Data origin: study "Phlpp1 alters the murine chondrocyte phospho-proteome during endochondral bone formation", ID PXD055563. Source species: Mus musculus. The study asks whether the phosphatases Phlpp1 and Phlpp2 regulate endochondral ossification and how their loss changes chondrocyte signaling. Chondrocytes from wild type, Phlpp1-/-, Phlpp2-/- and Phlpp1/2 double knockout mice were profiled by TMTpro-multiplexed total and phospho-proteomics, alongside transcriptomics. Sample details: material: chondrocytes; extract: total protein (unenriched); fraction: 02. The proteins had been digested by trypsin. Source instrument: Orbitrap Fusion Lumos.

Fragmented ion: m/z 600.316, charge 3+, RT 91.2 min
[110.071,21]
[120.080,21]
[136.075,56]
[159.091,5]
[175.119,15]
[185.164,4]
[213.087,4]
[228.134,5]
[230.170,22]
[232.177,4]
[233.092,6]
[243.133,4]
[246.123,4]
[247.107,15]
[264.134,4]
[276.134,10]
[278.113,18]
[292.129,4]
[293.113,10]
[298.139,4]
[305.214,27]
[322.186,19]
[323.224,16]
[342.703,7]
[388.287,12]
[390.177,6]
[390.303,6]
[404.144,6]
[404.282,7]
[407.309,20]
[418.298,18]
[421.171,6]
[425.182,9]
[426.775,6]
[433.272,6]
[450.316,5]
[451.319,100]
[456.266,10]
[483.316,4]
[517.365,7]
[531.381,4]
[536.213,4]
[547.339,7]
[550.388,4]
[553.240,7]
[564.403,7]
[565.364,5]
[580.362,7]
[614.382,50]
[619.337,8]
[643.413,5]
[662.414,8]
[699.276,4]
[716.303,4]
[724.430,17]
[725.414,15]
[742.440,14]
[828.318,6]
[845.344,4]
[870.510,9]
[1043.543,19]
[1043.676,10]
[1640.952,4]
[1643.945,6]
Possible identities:
1. YNFQYELVQYK(tmtpro) (0.99)
Formula: C80[13C]7H124N16[15N]2O23 | Theoretical neutral mass: 1797.9262 Da | Observed mass: 1797.926 Da
Labelled peaks:
m/z 451.319: y1
m/z 614.382: y2
m/z 742.440: y3
m/z 278.113: b2
m/z 425.182: b3
m/z 553.240: b4
m/z 716.303: b5
m/z 845.344: b6
m/z 724.430: y3-H2O
m/z 725.414: y3-NH3
m/z 536.213: b4-NH3
m/z 699.276: b5-NH3
m/z 828.318: b6-NH3
m/z 228.134: internal VQ
m/z 243.133: internal EL
m/z 264.134: internal QY-CO
m/z 276.134: internal FQ
m/z 292.129: internal QY
m/z 293.113: internal YE
m/z 390.177: internal NFQ
m/z 421.171: internal QYE
m/z 120.080: imm(F)
m/z 136.075: imm(Y)
m/z 305.214: whole tag